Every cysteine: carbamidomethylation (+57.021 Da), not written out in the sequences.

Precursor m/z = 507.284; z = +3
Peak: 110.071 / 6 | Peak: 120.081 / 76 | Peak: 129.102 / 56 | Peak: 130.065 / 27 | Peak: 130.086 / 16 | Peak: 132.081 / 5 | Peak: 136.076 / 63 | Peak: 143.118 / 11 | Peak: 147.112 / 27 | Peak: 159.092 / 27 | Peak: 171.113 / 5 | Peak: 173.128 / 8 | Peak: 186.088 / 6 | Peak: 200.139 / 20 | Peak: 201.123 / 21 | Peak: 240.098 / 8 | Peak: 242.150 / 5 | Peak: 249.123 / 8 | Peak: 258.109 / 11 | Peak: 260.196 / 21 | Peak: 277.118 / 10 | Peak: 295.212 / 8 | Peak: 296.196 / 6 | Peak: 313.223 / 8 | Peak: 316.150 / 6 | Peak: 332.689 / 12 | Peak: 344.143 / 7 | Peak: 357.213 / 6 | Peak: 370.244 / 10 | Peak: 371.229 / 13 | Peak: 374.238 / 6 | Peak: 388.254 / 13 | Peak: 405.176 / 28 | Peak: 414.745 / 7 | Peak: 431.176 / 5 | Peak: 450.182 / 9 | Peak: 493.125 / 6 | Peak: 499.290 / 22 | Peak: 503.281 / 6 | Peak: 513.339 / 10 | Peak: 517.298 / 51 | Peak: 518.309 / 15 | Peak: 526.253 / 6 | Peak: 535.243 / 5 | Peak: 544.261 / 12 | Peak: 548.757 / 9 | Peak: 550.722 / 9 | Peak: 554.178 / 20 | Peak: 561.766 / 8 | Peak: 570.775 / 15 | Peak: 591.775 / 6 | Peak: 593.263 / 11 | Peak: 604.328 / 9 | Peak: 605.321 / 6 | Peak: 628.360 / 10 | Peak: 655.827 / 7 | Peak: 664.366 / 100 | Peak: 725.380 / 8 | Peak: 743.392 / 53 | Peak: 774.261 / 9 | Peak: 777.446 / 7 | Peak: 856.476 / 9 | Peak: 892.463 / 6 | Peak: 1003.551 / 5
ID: AKLSLDDLFEQIK
Estimated confidence: very high, 99%
Mods: none
Monoisotopic mass: 1518.8294 Da
Matched intensity: 66%
Bond coverage: 10 of 12
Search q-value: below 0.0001
Species: Bacillus atrophaeus
Observed mass: 1518.830 Da
Explained peaks: immonium F = 120.081; y1-H2O = 129.102; y1-NH3 = 130.086; y1 = 147.112; internal-LS-CO = 173.128; b2 = 200.139; internal-LS = 201.123; internal-EQ-H2O = 240.098; internal-QI = 242.150; internal-FE-CO = 249.123; internal-EQ = 258.109; y2 = 260.196; internal-FE = 277.118; b3-H2O = 295.212; b3-NH3 = 296.196; b3 = 313.223; internal-SLD = 316.150; y5^2 = 332.689; internal-LDD = 344.143; y3-H2O = 370.244; y3-NH3 = 371.229; y3 = 388.254; internal-FEQ = 405.176; internal-SLDD = 431.176; y4-H2O = 499.290; b5 = 513.339; y4 = 517.298; b6 = 628.360; y5 = 664.366; b7-H2O = 725.380; b7 = 743.392; y6 = 777.446; b8 = 856.476; b9 = 1003.551

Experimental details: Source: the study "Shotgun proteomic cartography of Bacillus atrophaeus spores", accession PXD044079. Species sampled: Bacillus atrophaeus ATCC 9372. Proteins were subjected to digestion with trypsin. Tandem mass spectra were obtained on Q Exactive HF.